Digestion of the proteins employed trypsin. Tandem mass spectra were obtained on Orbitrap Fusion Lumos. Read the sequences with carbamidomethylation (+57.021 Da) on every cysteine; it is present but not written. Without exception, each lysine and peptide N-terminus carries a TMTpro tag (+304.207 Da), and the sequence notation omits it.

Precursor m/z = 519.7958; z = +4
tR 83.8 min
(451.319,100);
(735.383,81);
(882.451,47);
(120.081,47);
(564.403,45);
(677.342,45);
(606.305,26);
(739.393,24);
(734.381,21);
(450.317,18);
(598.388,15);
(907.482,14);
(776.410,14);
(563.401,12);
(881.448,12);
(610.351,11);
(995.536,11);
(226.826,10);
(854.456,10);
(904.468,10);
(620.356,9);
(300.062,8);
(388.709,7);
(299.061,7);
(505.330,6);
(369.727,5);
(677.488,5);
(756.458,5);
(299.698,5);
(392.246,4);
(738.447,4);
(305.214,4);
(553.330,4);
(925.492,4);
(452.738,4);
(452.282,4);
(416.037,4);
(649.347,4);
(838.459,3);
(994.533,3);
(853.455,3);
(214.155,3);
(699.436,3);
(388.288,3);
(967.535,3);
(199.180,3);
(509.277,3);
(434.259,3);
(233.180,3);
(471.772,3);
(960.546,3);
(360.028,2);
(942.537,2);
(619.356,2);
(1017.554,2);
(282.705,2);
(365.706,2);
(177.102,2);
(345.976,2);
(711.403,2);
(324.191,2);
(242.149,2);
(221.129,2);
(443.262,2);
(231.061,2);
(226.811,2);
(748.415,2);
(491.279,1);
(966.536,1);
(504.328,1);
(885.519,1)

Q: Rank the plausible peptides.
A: EGDAVQLVGFGTFK (confidence 99%)

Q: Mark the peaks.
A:
mz,ion
120.081,imm F
299.698,y2^2
305.214,cleaved tag
369.727,y4-18^2
434.259,b1
443.262,y5-18^2
451.319,y1
471.772,y6-18^2
491.279,b2
598.388,y2
606.305,b3
649.347,a4
677.342,b4
699.436,y3
738.447,y4-18
748.415,a5
756.458,y4
776.410,b5
885.519,y5-18
904.468,b6
942.537,y6-18
960.546,y6
1017.554,b7
Further peaks fit a co-eluting peptide: SLDDFLIK, charge 3, m/z 520.32; its peaks: b2 505.330, y2 564.403, b3 620.356, y3 677.488, b4 735.383, b5 882.451, b6 995.536